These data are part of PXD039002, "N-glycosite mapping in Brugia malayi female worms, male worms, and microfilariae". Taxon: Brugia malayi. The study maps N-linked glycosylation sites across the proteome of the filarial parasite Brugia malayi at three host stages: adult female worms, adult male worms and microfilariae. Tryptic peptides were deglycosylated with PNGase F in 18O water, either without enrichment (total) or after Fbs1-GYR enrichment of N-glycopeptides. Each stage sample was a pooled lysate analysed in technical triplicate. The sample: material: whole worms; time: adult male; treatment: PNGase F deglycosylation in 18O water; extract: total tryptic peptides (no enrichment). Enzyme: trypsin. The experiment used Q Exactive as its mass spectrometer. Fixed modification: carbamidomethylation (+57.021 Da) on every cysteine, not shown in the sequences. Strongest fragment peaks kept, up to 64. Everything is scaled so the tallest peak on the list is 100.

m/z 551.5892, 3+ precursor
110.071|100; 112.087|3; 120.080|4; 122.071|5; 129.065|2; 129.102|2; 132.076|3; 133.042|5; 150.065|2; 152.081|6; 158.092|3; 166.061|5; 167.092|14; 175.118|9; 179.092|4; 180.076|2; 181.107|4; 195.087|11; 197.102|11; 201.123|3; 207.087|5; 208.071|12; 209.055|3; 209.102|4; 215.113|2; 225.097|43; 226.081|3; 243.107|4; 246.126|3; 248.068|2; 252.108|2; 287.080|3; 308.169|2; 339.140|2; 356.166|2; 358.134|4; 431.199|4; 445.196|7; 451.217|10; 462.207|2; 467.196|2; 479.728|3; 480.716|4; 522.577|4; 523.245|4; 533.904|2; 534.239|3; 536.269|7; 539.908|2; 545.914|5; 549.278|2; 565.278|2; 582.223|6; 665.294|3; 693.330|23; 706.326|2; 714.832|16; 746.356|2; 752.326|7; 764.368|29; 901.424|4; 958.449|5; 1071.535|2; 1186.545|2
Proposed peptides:
- SHNQDLGHAGSCLTR (99%)
Modified residues: only the fixed ones | Calculated monoisotopic mass: 1651.7485 Da | Error: -1.6 ppm | Neutral mass: 1651.746 Da
Fragment matches: 175.118 -> y1, 549.278 -> y4, 693.330 -> y6, 764.368 -> y7, 901.424 -> y8, 451.217 -> y8++, 958.449 -> y9, 479.728 -> y9++, 1071.535 -> y10, 536.269 -> y10++, 714.832 -> y13++, 522.577 -> y14+++, 225.097 -> b2, 339.140 -> b3, 467.196 -> b4, 582.223 -> b5, 752.326 -> b7, 445.196 -> b8++, 480.716 -> b9++, 158.092 -> y1-NH3, 746.356 -> y7-H2O, 706.326 -> y13-NH3++, 207.087 -> b2-H2O, 197.102 -> a2, 545.914 -> precursor-NH3+++, 129.065 -> internal AG, 167.092 -> internal GH-CO, 181.107 -> internal HA-CO, 195.087 -> internal GH, 209.102 -> internal HA, 215.113 -> internal NQ-CO, 243.107 -> internal NQ, 248.068 -> internal SC, 252.108 -> internal HN, 308.169 -> internal LGH, 358.134 -> internal NQD, 110.071 -> immonium H, 112.087 -> immonium R-NH3, 133.042 -> immonium C(cam)